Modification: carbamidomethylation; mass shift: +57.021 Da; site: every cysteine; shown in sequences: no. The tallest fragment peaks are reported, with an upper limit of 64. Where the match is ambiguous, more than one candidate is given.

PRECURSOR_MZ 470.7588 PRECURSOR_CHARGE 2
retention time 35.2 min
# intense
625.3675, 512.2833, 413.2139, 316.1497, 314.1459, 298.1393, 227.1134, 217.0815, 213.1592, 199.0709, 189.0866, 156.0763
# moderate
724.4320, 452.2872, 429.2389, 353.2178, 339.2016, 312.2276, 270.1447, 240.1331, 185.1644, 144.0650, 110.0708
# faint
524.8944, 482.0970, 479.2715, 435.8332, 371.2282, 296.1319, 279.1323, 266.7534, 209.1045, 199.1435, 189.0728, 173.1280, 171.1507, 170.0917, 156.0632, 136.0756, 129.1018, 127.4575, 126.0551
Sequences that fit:
- DTVLVVSAH (very high)
PTMs: none
Formula: C41H69N11O14
Calculated mass: 939.5025 Da
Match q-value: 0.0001
From protein: Coproporphyrin III ferrochelatase (cpfC, P64124)
Residues: 173-181
Organism: Staphylococcus aureus
Specificity: one end was not made by the enzyme
Assignments: 110.0708 -> H immonium | 156.0763 -> y1 | 171.1507 -> int VV-CO | 185.1644 -> int VL-CO | 189.0866 -> a2 | 199.0709 -> b2-H2O | 199.1435 -> int VV | 209.1045 -> y2-H2O | 213.1592 -> int VL | 217.0815 -> b2 | 227.1134 -> y2 | 296.1319 -> y3-H2O | 298.1393 -> b3-H2O | 312.2276 -> int VLV | 314.1459 -> y3 | 316.1497 -> b3 | 413.2139 -> y4 | 512.2833 -> y5 | 625.3675 -> y6 | 724.4320 -> y7

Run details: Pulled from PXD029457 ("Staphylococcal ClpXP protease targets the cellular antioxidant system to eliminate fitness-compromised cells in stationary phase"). organism=Staphylococcus aureus. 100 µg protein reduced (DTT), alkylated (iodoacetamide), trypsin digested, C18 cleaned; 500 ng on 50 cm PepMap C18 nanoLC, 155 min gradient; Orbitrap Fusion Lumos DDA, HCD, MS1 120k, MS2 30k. The protease here was trypsin. Instrument | Orbitrap Fusion Lumos.